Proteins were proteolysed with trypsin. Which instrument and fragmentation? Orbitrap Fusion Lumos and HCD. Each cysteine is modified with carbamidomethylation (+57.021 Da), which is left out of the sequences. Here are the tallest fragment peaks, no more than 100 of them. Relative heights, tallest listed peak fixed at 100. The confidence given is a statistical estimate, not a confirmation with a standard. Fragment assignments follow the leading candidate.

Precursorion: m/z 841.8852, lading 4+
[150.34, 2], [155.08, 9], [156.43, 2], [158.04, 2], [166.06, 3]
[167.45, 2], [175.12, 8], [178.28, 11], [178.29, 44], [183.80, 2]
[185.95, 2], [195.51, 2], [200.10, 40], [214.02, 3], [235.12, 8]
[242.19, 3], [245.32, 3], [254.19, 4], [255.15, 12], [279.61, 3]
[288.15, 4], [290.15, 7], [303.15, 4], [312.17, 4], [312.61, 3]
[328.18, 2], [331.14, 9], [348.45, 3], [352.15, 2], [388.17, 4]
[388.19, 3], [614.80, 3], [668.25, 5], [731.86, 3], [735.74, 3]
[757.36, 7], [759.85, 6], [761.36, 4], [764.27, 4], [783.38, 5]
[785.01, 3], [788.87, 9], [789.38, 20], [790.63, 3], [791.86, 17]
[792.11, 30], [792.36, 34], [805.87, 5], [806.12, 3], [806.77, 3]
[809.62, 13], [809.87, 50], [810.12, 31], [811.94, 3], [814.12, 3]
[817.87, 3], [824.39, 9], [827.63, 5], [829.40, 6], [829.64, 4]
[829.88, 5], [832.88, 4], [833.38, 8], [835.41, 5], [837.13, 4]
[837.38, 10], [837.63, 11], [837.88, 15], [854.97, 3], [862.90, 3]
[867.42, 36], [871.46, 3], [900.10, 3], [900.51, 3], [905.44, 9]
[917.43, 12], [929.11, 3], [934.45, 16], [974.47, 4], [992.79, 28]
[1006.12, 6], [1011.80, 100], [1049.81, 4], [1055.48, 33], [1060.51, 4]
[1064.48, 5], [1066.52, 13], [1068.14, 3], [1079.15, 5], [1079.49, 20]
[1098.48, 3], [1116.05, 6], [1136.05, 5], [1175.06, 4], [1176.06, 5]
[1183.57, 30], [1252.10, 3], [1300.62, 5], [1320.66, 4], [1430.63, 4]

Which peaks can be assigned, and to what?
175.12,y(1)
200.10,b(3)
288.15,y(4)^2
290.15,y(2)
388.19,y(6)^2
614.80,y(10)^2
731.86,y(12)^2
757.36,y(6)-18
788.87,y(13)^2
789.38,y(20)^3
792.11,y(27)^4
792.36,y(27)^4 M+1
809.87,y(28)^4
810.12,y(28)^4 M+1
824.39,y(14)^2
827.63,y(29)^4
837.38,prec-18^4
837.63,prec-17^4
837.88,prec-17^4 M+1
867.42,y(22)^3
905.44,y(23)^3
917.43,y(15)^2
934.45,y(24)^3
1066.52,y(18)^2
1079.49,y(28)^3
1098.48,y(9)-17
1175.06,y(20)-17^2
1183.57,y(20)^2
1252.10,y(21)^2
1300.62,y(22)^2

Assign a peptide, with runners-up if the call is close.
- GAAM[Oxidation]GCSNPHPHGQIWANSFLPNEAEREDR (almost certain, 98%)